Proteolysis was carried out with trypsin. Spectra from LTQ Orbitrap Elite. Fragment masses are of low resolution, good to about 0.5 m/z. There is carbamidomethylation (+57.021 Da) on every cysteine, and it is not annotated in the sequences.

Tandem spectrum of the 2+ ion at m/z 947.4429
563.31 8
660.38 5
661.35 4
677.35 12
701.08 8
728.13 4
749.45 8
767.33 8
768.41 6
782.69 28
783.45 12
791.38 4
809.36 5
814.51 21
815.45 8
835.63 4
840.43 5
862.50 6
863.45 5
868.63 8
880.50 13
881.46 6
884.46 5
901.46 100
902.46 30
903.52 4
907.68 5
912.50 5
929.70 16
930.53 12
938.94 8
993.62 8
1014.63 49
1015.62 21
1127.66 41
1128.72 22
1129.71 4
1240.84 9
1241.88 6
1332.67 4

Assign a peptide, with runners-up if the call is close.
#1 ASGDYCIIISHNTETGR 99%

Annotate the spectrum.
563.31,y5
677.35,y6 +N
814.51,y7 +H
901.46,y8 +S
1014.63,y9 +I
1127.66,y10 +I
1240.84,y11 +I
701.08,y12 2+ +C
782.69,y13 2+ +Y
868.63,y15 2+ +GD
767.33,b7
880.50,b8 +I
993.62,b9 +I
660.38,y6-NH3
884.46,y8-NH3
749.45,b7-H2O
862.50,b8-H2O
815.45,y7 isotope
881.46,b8 isotope
902.46,y8 isotope
1015.62,y9 isotope
1128.72,y10 isotope
1241.88,y11 isotope